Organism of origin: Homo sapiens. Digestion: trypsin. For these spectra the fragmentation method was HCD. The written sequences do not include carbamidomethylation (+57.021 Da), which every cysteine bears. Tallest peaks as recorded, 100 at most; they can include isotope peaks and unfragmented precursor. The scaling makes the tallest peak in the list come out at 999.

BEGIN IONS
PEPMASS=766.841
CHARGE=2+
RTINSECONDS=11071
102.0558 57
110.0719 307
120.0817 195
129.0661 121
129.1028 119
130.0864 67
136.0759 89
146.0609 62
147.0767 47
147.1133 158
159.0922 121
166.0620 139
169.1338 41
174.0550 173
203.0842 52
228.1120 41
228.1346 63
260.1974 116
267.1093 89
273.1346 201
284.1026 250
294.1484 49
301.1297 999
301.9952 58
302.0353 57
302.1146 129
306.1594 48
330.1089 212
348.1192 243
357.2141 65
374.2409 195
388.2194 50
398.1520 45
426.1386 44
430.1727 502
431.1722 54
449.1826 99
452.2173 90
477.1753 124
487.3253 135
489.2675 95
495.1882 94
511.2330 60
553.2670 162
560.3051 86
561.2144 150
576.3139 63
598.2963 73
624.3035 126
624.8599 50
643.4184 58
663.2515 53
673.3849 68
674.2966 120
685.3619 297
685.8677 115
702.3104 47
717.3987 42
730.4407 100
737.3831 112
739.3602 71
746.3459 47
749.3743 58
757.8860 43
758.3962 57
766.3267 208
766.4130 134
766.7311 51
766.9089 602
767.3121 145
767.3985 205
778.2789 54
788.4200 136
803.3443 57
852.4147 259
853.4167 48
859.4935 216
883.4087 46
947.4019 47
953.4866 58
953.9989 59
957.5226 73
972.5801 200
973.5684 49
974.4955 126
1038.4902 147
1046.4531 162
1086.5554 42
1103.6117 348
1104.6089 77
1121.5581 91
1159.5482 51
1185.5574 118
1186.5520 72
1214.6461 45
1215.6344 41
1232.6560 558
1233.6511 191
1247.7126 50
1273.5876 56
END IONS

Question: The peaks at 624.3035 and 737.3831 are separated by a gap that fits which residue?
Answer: Taking the difference yields 113.0796, in agreement with leucine or isoleucine (L/I), residue mass 113.0841.

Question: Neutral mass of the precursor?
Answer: Using (m/z − 1.00728) × 2, the mass is 1531.667 Da.

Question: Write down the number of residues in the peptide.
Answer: Residues: 12.

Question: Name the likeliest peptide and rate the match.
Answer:
1) EW(diox)FWDLATGTM(ox)K | high, 90%

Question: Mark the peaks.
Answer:
102.06	a1
120.08	imm(F)
129.10	y1-H2O
130.09	y1-NH3
147.11	y1
159.09	imm(W)
294.15	y2
330.11	b2-H2O
348.12	b2
388.22	y4-CH4SO
449.18	internal-FWD
452.22	y4
477.18	b3-H2O
489.27	y5-CH4SO
495.19	b3
511.23	y9-NH3 2+
553.27	y5
560.31	y6-CH4SO
624.30	y6
663.25	b4-H2O
673.38	y7-CH4SO
702.31	y11 2+
737.38	y7
778.28	b5-H2O
788.42	y8-CH4SO
852.41	y8
853.42	y8 M+1
974.50	y9-CH4SO
1038.49	y9
1121.56	y10-CH4SO
1185.56	y10
1186.55	y10 M+1

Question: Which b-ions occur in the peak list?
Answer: b2 and b3.

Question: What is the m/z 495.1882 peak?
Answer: The signal at m/z 495.1882 is annotated b3: the first 3 residues (EWF), charge 1+.

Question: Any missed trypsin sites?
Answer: The peptide contains none.